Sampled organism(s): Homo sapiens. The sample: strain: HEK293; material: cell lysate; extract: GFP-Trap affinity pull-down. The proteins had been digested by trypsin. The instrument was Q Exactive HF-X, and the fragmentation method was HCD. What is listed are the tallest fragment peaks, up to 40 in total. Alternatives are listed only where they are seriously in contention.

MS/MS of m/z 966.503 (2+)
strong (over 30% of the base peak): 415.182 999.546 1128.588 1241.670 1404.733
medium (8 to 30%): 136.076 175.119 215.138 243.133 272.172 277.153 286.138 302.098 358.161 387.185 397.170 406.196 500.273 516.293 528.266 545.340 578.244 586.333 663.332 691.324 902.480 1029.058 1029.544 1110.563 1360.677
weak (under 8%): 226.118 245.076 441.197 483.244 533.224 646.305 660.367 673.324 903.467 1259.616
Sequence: IGDELYLEPLEDGLSLR - high, 99%
PTMs: none
Bond coverage: 9 of 16
Protein: Cell cycle checkpoint control protein RAD9A (RAD9A, Q99638)
Protein positions: 23-39
Neutral mass: 1930.991 Da
Residues whose order the peaks leave open: I1-D3, P9-E11, G13-L16
Peaks accounted for: 175.119 = y1, 545.340 = y5, 660.367 = y6, 999.546 = y9, 500.273 = y9^2, 1128.588 = y10, 1241.670 = y11, 1404.733 = y12, 286.138 = b3, 415.182 = b4, 528.266 = b5, 691.324 = b6, 397.170 = b4-H2O, 673.324 = b6-H2O, 387.185 = a4, 663.332 = a6, 215.138 = int EL-CO, 243.133 = int EL, 245.076 = int DE, 277.153 = int LY, 302.098 = int GDE, 358.161 = int DEL, 406.196 = int ELY, 136.076 = immonium Y